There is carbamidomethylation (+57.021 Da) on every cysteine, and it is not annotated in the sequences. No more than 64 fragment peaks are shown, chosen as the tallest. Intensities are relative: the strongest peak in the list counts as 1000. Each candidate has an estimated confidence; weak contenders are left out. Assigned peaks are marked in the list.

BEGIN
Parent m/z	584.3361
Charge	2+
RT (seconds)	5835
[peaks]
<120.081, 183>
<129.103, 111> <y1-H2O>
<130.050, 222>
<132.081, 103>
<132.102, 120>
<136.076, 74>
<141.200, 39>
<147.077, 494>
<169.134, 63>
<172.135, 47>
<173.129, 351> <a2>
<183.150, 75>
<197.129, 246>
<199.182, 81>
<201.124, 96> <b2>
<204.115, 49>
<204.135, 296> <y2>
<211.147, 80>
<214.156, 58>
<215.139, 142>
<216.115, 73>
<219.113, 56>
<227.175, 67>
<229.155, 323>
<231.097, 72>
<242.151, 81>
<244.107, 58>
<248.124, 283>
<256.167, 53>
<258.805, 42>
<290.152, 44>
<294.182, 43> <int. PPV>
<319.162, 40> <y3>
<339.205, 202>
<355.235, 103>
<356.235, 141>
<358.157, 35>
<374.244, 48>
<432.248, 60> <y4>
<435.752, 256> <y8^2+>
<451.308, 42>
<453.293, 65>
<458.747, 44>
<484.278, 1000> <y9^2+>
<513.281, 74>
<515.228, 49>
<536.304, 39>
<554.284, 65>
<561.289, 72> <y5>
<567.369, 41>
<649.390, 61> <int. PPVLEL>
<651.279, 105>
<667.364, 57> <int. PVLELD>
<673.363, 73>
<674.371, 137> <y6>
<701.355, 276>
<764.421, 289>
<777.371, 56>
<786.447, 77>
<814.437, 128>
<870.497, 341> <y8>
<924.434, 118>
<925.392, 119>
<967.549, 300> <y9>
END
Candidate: SLPPVLELDGK
Match probability: 99%
Next best: none close
Molecular formula: C53H90N12O17 | Monoisotopic mass: 1166.6547 Da | Matched intensity: 37% | Bonds covered: 7 of 10 | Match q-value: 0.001 | Protein match: Adenylyl cyclase-associated protein (cap1, Q6YBS2)

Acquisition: Species of origin: Danio rerio. Sample conditions: material: gut; genotype: wild type. Digestion of the proteins employed trypsin. Measured on Orbitrap Exploris 480 (HCD).